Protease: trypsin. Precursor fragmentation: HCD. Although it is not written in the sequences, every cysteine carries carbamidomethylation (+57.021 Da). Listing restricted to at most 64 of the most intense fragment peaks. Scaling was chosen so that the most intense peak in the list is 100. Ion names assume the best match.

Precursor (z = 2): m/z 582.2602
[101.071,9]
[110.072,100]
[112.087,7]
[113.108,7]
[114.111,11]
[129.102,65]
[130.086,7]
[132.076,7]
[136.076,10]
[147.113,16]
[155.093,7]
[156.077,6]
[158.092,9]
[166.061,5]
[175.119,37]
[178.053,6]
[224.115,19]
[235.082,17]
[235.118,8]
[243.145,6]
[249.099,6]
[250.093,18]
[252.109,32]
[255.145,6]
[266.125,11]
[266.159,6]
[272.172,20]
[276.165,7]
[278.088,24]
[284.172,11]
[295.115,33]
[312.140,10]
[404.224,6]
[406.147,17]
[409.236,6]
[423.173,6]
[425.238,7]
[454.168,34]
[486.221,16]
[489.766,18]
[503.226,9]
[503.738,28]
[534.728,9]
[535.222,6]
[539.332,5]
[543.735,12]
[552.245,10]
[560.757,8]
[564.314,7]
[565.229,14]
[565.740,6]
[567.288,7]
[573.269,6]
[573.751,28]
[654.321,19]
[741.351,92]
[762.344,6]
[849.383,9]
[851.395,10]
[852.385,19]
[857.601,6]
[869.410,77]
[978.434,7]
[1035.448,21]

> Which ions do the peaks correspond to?
y1 +R (175.119) | y2 +T (276.165) | y3 +Q (404.224) | y4 +Y (567.288) | y5 +S (654.321) | y6 +S (741.351) | y7 +Q (869.410) | y8^2 +H (503.738) | b2 +[+43.0058]-NH (295.115) | b3 +Q (423.173) | y1-17 (158.092) | y7-18 (851.395) | y7-17 (852.385) | b2-17 (278.088) | b3-17 (406.147) | p-17^2 (573.751) | int. HQ (266.125) | Q immonium (101.071) | H immonium (110.072) | R-17 immonium (112.087) | Y immonium (136.076)

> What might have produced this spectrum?
[+43.0058]-NHQSSYQTR, 90%

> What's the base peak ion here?
Ion H immonium is the peak at m/z 110.072: the immonium ion of histidine.